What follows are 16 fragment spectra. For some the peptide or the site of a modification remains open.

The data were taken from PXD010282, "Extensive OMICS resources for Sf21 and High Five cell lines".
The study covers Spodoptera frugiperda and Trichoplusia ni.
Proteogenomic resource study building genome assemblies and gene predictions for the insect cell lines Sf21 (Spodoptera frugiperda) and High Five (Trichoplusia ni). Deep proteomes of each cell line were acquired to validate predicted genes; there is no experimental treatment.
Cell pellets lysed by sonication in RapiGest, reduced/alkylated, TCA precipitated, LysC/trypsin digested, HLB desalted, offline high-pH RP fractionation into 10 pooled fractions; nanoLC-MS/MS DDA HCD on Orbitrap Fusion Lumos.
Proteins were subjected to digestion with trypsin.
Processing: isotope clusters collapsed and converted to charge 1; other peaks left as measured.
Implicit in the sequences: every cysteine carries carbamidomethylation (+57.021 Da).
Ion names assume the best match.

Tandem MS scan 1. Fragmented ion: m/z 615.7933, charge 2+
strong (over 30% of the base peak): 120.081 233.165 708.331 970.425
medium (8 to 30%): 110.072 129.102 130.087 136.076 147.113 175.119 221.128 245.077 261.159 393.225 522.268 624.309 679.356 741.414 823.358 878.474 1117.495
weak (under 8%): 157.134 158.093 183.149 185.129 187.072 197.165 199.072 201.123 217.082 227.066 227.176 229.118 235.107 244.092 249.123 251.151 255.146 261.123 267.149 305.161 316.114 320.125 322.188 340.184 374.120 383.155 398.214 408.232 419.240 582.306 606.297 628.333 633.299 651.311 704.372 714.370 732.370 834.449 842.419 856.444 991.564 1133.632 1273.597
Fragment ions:
175.119 y1 +R
322.188 y2 +F
393.225 y3 +A
522.268 y4 +E
651.311 y5 +E
708.331 y6 +G
823.358 y7 +D
970.425 y8 +F
1117.495 y9 +F
261.159 b2 +IF
408.232 b3 +F
158.093 y1-17
305.161 y2-17
633.299 y5-18
233.165 a2
187.072 internal GE
316.114 internal GEE
320.125 internal FDG
120.081 F immonium
Peptide candidates:
#1 IFFDGEEAFR - 0.99
Chemical formula: C58H79N13O17
Share of listed intensity explained: 54%
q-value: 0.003
Observed mass: 1229.572 Da

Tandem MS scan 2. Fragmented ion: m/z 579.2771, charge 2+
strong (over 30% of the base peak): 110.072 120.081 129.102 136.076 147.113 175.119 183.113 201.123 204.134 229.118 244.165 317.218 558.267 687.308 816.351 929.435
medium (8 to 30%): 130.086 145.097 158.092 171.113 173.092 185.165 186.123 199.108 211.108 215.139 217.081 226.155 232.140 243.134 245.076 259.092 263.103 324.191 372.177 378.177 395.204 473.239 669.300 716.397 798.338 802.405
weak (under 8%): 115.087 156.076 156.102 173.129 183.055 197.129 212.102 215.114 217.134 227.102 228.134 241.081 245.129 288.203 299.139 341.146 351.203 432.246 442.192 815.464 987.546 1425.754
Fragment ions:
175.119 y1 +R
232.140 y2 +G
395.204 y3 +Y
558.267 y4 +Y
687.308 y5 +E
816.351 y6 +E
929.435 y7 +L
229.118 b2 +EV
158.092 y1-17
215.114 y2-17
378.177 y3-17
669.300 y5-18
798.338 y6-18
211.108 b2-18
324.191 b3-18
201.123 a2
215.139 internal LE-28
241.081 internal EE-18
243.134 internal LE
259.092 internal EE
372.177 internal LEE
136.076 Y immonium
Peptide candidates:
#1 EVLEEYYGR - 0.99
Chemical formula: C52H76N12O18
Share of listed intensity explained: 52%
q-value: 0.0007
Observed mass: 1156.540 Da

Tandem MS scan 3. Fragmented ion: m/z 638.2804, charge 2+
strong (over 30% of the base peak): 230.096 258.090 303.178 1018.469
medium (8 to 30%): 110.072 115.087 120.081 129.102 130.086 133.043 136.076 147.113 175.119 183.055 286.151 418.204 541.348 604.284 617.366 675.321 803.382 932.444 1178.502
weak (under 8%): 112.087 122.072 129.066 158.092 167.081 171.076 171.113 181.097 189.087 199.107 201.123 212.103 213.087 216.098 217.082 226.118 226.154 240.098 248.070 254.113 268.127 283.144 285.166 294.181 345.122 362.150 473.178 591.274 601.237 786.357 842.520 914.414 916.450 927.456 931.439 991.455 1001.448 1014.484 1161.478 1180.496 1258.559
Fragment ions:
175.119 y1 +R
303.178 y2 +Q
418.204 y3 +D
604.284 y4 +W
675.321 y5 +A
803.382 y6 +Q
931.439 y7 +Q
1018.469 y8 +S
1178.502 y9 +C
258.090 b2 +PC
345.122 b3 +S
473.178 b4 +Q
601.237 b5 +Q
158.092 y1-17
285.166 y2-18
286.151 y2-17
786.357 y6-17
914.414 y7-17
1001.448 y8-17
1161.478 y9-17
230.096 a2
216.098 internal SQ
248.070 internal CS
112.087 R-17 immonium
133.043 C(cam) immonium
Peptide candidates:
#1 PCSQQAWDQR - 0.99
Chemical formula: C52H78N18O18S
Share of listed intensity explained: 58%
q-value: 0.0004
Observed mass: 1274.546 Da

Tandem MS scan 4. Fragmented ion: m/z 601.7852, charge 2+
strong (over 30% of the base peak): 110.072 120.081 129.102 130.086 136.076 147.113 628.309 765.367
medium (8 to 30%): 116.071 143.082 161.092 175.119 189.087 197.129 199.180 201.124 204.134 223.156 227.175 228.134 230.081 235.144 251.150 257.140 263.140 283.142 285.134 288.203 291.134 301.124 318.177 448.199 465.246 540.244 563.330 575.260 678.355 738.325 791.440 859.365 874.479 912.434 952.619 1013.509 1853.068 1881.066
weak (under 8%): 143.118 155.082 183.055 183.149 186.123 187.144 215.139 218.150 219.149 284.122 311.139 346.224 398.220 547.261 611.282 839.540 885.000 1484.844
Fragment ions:
147.113 y1 +K
204.134 y2 +G
318.177 y3 +N
465.246 y4 +F
628.309 y5 +Y
765.367 y6 +H
912.434 y7 +F
291.134 b2 +[Formyl]-YV
575.260 b4 +FH
738.325 b5 +Y
129.102 y1-18
130.086 y1-17
186.123 y2-18
611.282 y5-17
263.140 a2
257.140 internal FH-28
283.142 internal YF-28
285.134 internal FH
311.139 internal YF
448.199 internal FHY
110.072 H immonium
120.081 F immonium
136.076 Y immonium
Peptide candidates:
#1 [Formyl]-YVFHYFNGK - 0.90
Chemical formula: C60H75N13O14
Share of listed intensity explained: 61%
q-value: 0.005
Observed mass: 1201.556 Da

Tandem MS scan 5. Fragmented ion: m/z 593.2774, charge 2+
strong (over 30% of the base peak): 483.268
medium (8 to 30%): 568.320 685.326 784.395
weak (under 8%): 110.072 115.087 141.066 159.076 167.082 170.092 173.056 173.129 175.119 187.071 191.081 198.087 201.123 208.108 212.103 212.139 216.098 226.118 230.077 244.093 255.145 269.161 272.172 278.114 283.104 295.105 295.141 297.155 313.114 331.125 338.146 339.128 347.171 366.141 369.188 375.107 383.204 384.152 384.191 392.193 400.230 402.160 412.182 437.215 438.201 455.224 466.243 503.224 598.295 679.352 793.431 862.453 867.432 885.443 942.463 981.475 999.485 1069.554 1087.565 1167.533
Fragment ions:
175.119 y1 +R
272.172 y2 +P
483.268 y4 +PN
598.295 y5 +D
685.326 y6 +S
784.395 y7 +V
885.443 y8 +T
942.463 y9 +G
999.485 y10 +G
187.071 b2 +AN[Deamidated]
244.093 b3 +G
402.160 b5 +GT
255.145 y2-17
369.188 y3-17
466.243 y4-17
384.191 y7-17^2
867.432 y8-18
981.475 y10-18
283.104 b4-18
384.152 b5-18
159.076 a2
216.098 a3
173.056 internal N[Deamidated]G
173.129 internal TV-28
201.123 internal TV
212.103 internal PN
230.077 internal N[Deamidated]GG
331.125 internal N[Deamidated]GGT
Peptide candidates:
#1 AN[Deamidated]GGTVSDPNPR - 0.98
Chemical formula: C47H76N16O20
Share of listed intensity explained: 63%
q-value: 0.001
Species: Spodoptera frugiperda
Observed mass: 1184.540 Da

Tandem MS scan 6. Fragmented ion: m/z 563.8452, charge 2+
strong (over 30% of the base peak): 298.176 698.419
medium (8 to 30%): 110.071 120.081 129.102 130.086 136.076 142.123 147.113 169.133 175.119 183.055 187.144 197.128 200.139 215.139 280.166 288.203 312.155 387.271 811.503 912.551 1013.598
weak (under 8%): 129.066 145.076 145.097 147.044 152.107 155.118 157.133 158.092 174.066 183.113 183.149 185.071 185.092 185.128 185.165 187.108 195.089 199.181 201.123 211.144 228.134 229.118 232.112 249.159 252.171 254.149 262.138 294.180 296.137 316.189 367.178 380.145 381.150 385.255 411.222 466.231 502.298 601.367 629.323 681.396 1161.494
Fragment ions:
175.119 y1 +R
288.203 y2 +I
387.271 y3 +V
502.298 y4 +D
601.367 y5 +V
698.419 y6 +P
811.503 y7 +L
912.551 y8 +T
1013.598 y9 +T
215.139 b2 +IT
316.189 b3 +T
158.092 y1-17
681.396 y6-17
197.128 b2-18
298.176 b3-18
187.144 a2
183.149 internal LP-28
211.144 internal LP
312.155 internal PVD
411.222 internal PVDV
Peptide candidates:
#1 ITTLPVDVIR - 0.99
Chemical formula: C51H91N13O15
Share of listed intensity explained: 55%
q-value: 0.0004
Observed mass: 1125.676 Da

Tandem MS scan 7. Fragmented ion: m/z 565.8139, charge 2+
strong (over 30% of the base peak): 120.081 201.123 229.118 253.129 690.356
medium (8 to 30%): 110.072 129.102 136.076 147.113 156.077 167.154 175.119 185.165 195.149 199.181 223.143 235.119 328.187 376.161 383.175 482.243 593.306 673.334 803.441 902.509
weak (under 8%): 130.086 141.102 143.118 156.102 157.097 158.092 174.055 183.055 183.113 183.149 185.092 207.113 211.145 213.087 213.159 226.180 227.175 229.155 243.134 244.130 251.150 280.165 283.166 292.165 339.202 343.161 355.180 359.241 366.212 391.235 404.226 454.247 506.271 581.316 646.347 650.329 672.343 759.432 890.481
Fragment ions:
175.119 y1 +R
506.271 y3 +LW[Dioxidation]
593.306 y4 +S
690.356 y5 +P
803.441 y6 +L
902.509 y7 +V
229.118 b2 +DI
328.187 b3 +V
158.092 y1-17
376.161 y2-17
672.343 y5-18
673.334 y5-17
201.123 a2
157.097 internal PS-28
183.149 internal LP-28
185.092 internal PS
185.165 internal IV-28
211.145 internal LP
213.159 internal IV
Peptide candidates:
#1 DIVLPSLW[Dioxidation]R - 0.90
Chemical formula: C52H83N13O15
Share of listed intensity explained: 54%
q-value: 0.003
Observed mass: 1129.613 Da

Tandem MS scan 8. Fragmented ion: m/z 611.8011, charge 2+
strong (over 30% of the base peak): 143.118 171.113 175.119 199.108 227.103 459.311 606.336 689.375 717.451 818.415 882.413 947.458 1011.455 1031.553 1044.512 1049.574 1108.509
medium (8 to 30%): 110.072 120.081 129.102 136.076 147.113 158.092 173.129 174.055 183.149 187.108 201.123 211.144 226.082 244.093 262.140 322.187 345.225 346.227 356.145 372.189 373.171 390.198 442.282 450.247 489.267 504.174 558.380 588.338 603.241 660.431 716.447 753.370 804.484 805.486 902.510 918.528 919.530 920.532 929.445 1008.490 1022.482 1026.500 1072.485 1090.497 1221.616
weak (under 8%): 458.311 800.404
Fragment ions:
147.113 y1 +K
262.140 y2 +D
390.198 y3 +Q
489.267 y4 +V
588.338 y5 +V
1022.482 y8 +DW[Dioxidation]T
201.123 b2 +IS
129.102 y1-18
372.189 y3-18
373.171 y3-17
173.129 a2
Peptide candidates:
#1 ISDW[Dioxidation]TVVQDK - 0.40
#2 LPEEM[Oxidation]GVQFR via the M+1 peak - 0.15
Observed mass: 1221.588 Da

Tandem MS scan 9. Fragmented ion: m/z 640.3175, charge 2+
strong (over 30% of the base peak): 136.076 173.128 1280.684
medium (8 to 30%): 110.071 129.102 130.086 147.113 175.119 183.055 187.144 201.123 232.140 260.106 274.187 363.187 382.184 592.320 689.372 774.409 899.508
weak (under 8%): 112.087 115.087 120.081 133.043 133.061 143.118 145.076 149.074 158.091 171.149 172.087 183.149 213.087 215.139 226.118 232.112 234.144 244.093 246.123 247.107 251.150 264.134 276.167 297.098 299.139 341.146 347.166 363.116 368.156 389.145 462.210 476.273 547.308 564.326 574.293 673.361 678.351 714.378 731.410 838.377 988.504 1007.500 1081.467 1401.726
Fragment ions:
175.119 y1 +R
232.140 y2 +G
347.166 y3 +N[Deamidated]
574.293 y5 +VQ
673.361 y6 +V
774.409 y7 +T
988.504 y9 +DV
158.091 y1-17
389.145 b3-18
264.134 a2
112.087 R-17 immonium
136.076 Y immonium
Peptide candidates:
#1 QYDVTVVQN[Deamidated]GR - 0.99
Chemical formula: C54H86N16O20
Share of listed intensity explained: 22%
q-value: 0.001
Species: Spodoptera frugiperda
Observed mass: 1278.620 Da

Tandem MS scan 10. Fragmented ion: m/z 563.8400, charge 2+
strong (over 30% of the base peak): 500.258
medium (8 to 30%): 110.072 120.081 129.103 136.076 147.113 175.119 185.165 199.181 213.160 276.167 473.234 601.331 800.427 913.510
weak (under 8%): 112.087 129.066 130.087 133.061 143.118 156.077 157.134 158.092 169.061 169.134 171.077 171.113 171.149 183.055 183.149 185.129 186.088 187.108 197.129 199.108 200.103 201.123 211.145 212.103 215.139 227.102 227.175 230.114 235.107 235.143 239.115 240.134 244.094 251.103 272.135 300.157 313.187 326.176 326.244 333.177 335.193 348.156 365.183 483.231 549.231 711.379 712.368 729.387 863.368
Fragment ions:
175.119 y1 +R
276.167 y2 +T
601.331 y5 +PLD
729.387 y6 +Q
800.427 y7 +A
913.510 y8 +L
213.160 b2 +VI
326.244 b3 +L
158.092 y1-17
711.379 y6-18
712.368 y6-17
185.165 a2
313.187 internal LAQ
112.087 R-17 immonium
Peptide candidates:
#1 VILAQPLDTR via the M+1 peak - 0.80
#2 LVLAQPLDTR via the M+1 peak - 0.10
Observed mass: 1125.665 Da (M+1 peak)

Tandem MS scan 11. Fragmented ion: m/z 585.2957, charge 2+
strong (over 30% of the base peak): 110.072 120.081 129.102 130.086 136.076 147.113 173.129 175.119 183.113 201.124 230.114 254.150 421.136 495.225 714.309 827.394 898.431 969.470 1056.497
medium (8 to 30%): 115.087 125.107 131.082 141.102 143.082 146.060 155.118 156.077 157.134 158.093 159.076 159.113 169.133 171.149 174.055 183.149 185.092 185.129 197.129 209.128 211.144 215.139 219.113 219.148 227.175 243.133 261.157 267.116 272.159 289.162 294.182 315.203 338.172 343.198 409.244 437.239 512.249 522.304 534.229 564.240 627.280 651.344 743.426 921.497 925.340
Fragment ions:
147.113 y1 +K
294.182 y2 +F
512.249 y3 +W[Dioxidation]
627.280 y4 +D
714.309 y5 +S
827.394 y6 +L
898.431 y7 +A
969.470 y8 +A
1056.497 y9 +S
201.124 b2 +LS
272.159 b3 +A
343.198 b4 +A
129.102 y1-18
130.086 y1-17
495.225 y3-17
183.113 b2-18
254.150 b3-18
173.129 a2
315.203 a4
115.087 internal AA-28
131.082 internal SA-28
143.082 internal AA
157.134 internal AL-28
159.076 internal SA
185.129 internal AL
230.114 internal SAA
421.136 internal SDW[Dioxidation]
120.081 F immonium
Peptide candidates:
#1 LSAALSDW[Dioxidation]FK - 0.90
Chemical formula: C54H80N12O17
Share of listed intensity explained: 66%
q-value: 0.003
Species: Spodoptera frugiperda
Observed mass: 1168.577 Da

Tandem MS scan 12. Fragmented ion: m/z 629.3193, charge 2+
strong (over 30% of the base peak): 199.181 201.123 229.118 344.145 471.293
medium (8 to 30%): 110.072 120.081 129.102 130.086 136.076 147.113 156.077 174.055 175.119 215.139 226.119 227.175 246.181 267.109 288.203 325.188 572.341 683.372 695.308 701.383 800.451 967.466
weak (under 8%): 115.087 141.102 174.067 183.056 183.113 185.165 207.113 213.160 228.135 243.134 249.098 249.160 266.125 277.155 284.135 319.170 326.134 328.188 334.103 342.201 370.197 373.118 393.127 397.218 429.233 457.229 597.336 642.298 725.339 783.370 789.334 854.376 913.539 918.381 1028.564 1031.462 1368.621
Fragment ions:
156.077 y1 +H
284.135 y2 +Q
397.218 y3 +L
642.298 y5 +NM
789.334 y6 +M[Oxidation]
918.381 y7 +E
1031.462 y8 +L
227.175 b2 +LI
266.125 y2-18
267.109 y2-17
725.339 y6-64
854.376 y7-64
967.466 y8-64
199.181 a2
393.127 internal M[Oxidation]NM
110.072 H immonium
Peptide candidates:
#1 LILEM[Oxidation]NMLQH - 0.90
Chemical formula: C54H92N14O16S2
Share of listed intensity explained: 25%
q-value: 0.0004
Observed mass: 1256.624 Da

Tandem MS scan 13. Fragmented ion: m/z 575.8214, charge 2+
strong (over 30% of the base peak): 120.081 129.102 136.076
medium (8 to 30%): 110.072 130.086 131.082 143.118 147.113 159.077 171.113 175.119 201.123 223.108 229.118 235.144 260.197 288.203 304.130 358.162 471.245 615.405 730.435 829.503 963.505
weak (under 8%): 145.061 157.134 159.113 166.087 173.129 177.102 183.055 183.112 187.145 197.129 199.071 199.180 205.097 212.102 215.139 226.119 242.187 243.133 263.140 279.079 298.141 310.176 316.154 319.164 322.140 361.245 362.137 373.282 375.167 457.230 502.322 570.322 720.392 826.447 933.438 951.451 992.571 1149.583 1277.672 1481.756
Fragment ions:
147.113 y1 +K
260.197 y2 +L
373.282 y3 +L
502.322 y4 +E
615.405 y5 +L
730.435 y6 +D
829.503 y7 +V
992.571 y8 +Y
159.077 b2 +AS
322.140 b3 +Y
129.102 y1-18
130.086 y1-17
242.187 y2-18
304.130 b3-18
131.082 a2
201.123 internal DL-28
215.139 internal LE-28
229.118 internal DL
235.144 internal YV-28
243.133 internal LE
263.140 internal YV
358.162 internal DLE
457.230 internal VDLE
471.245 internal DLEL
136.076 Y immonium
Peptide candidates:
#1 ASYVDLELLK - 0.99
Chemical formula: C53H87N11O17
Share of listed intensity explained: 58%
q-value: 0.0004
Species: Spodoptera frugiperda
Observed mass: 1149.628 Da

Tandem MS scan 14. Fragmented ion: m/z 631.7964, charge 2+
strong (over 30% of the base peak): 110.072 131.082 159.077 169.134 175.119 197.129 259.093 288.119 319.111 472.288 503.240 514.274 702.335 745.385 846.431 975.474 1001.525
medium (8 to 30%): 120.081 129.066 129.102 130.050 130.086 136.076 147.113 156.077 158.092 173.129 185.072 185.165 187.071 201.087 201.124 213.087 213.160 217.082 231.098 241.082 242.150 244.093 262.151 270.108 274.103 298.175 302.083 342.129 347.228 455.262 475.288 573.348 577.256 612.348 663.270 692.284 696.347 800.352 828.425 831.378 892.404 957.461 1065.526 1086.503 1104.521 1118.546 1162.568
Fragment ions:
175.119 y1 +R
472.288 y4 +PSL
745.385 y7 +N[Deamidated]GT
846.431 y8 +T
975.474 y9 +E
1104.521 y10 +E
159.077 b2 +SA
288.119 b3 +E
158.092 y1-17
455.262 y4-17
612.348 y6-18
828.425 y8-18
957.461 y9-18
1086.503 y10-18
270.108 b3-18
131.082 a2
173.129 internal SL-28
201.087 internal AE
201.124 internal SL
213.087 internal ET-18
217.082 internal TN[Deamidated]
231.098 internal ET
241.082 internal EE-18
259.093 internal EE
274.103 internal TN[Deamidated]G
298.175 internal PSL
Peptide candidates:
#1 SAEETN[Deamidated]GTPSLR - 0.99
Chemical formula: C50H83N15O23
Share of listed intensity explained: 51%
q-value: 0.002
Observed mass: 1261.578 Da

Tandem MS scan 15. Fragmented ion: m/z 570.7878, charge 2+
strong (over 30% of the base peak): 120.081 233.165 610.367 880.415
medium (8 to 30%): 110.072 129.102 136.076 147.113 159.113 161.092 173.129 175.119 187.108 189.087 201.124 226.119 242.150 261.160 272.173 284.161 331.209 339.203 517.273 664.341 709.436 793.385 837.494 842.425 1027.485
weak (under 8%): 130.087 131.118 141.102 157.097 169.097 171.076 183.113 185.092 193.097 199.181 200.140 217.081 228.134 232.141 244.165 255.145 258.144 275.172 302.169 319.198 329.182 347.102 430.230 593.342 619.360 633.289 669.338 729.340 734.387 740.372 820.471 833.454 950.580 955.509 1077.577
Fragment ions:
175.119 y1 +R
232.141 y2 +G
331.209 y3 +V
517.273 y5 +GE
664.341 y6 +F
793.385 y7 +E
880.415 y8 +S
1027.485 y9 +F
261.160 b2 +IF
233.165 a2
120.081 F immonium
Peptide candidates:
#1 IFSEFGEVGR - 0.99
Chemical formula: C52H77N13O16
Share of listed intensity explained: 33%
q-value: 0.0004
Observed mass: 1139.561 Da

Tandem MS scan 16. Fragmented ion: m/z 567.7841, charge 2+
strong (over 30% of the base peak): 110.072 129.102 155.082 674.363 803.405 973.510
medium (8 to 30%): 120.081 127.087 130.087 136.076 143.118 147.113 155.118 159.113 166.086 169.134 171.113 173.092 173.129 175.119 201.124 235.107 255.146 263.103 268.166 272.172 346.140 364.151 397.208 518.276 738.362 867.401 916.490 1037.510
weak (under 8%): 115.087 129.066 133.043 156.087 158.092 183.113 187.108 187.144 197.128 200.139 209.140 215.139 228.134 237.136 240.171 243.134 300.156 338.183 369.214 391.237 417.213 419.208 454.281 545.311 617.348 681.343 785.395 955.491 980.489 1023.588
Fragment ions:
175.119 y1 +R
272.172 y2 +P
419.208 y3 +M[Oxidation]
518.276 y4 +V
681.343 y5 +Y
738.362 y6 +G
867.401 y7 +E
980.489 y8 +L
1037.510 y9 +G
155.082 b2 +PG
268.166 b3 +L
397.208 b4 +E
158.092 y1-17
255.146 y2-17
454.281 y4-64
674.363 y6-64
803.405 y7-64
916.490 y8-64
973.510 y9-64
127.087 a2
240.171 a3
369.214 a4
300.156 internal GLE
136.076 Y immonium
156.087 b2 iso1
Peptide candidates:
#1 PGLEGYVM[Oxidation]PR - 0.99
Chemical formula: C50H79N13O15S
Share of listed intensity explained: 57%
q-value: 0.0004
Observed mass: 1133.554 Da